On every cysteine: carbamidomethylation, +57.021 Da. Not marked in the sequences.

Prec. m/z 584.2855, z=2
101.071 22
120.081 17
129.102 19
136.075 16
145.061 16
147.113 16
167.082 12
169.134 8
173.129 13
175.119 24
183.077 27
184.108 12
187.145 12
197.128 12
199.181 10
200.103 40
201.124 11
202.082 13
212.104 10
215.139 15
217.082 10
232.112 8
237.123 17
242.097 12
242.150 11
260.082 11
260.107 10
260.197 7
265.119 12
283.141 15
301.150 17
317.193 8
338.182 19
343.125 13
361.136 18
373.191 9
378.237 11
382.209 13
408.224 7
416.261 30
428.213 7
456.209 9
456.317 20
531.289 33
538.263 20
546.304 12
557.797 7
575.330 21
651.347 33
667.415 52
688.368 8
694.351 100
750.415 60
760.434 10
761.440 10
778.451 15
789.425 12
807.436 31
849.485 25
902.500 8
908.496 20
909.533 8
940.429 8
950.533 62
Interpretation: SGDTLYDVAAR
Match confidence: very high
Alternatives: -
Elemental formula: C49H78N14O19 | Precursor error: -0.3 ppm | Matched intensity: 27% | Protein match: FecR family protein (C7S16_0332, A0AAW9CVM4) | Species: Burkholderia thailandensis | Neutral mass: 1166.556 Da
Marked peaks:
- immonium Y, 136.08
- b2, 145.06
- y1, 175.12
- internal VAA, 242.15
- y3, 317.19
- b4-H2O, 343.13
- b4, 361.14
- y4, 416.26
- b5-H2O, 456.21
- y5, 531.29
- y6, 694.35
- y7-H2O, 789.43
- y7, 807.44

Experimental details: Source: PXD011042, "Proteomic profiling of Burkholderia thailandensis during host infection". The study's record names Homo sapiens and Burkholderia thailandensis. The sample: extract: total lysate (input); fraction: gel band 10. The proteins underwent trypsin digestion. The instrument in this experiment was Q Exactive.